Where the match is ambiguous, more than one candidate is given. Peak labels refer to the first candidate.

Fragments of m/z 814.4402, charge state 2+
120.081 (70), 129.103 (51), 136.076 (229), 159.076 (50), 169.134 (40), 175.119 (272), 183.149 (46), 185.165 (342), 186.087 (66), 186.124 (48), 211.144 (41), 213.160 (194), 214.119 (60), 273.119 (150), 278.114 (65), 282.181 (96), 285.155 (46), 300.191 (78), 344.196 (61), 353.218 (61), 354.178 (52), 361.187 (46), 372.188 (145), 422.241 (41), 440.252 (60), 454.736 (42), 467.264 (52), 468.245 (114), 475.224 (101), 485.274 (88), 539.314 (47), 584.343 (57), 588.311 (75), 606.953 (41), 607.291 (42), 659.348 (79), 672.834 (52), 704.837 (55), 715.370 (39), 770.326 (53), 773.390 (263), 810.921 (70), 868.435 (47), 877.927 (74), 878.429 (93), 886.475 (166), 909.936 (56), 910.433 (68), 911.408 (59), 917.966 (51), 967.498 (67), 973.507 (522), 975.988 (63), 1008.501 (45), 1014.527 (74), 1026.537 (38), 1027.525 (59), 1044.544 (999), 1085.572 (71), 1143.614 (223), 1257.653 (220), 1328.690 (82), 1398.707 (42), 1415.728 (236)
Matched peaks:
m/z 159.076: SA internal
m/z 175.119: y(1)
m/z 185.165: a(2)
m/z 186.087: AN internal
m/z 186.124: NV-CO internal
m/z 213.160: b(2)
m/z 214.119: NV internal
m/z 273.119: y(2)-NH3
m/z 282.181: b(3)-H2O
m/z 285.155: ANV internal
m/z 300.191: b(3)
m/z 353.218: b(4)-H2O
m/z 361.187: y(3)
m/z 372.188: VSAN internal
m/z 467.264: b(5)-H2O
m/z 468.245: b(5)-NH3
m/z 475.224: y(4)
m/z 485.274: b(5)
m/z 584.343: b(6)
m/z 588.311: y(5)
m/z 659.348: y(6)
m/z 773.390: y(7)
m/z 886.475: y(8)
m/z 973.507: y(9)
m/z 1026.537: y(10)-H2O
m/z 1027.525: y(10)-NH3
m/z 1044.544: y(10)
m/z 1143.614: y(11)
m/z 1257.653: y(12)
m/z 1328.690: y(13)
m/z 1398.707: y(14)-NH3
m/z 1415.728: y(14)
What it could be:
  LVSANVASINALNADR [99%]
PTMs: none; Monoisotopic mass: 1626.8689 Da; Precursor error: -1.9 ppm; Share of listed intensity explained: 72%; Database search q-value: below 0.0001; Protein match: Conserved membrane protein (FRAAL5770, Q0RDR4); Protein positions: 217-232; Organism: Frankia alni; Observed mass: 1626.866 Da; Order not fixed by the main ion series: L1-V2, A14-D15

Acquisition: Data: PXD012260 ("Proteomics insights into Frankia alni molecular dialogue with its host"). The specimen is from Frankia alni ACN14a. Conditions of this sample: strain: ACN14a. Enzyme used for proteolysis: trypsin. Tandem mass spectra were obtained on Q Exactive.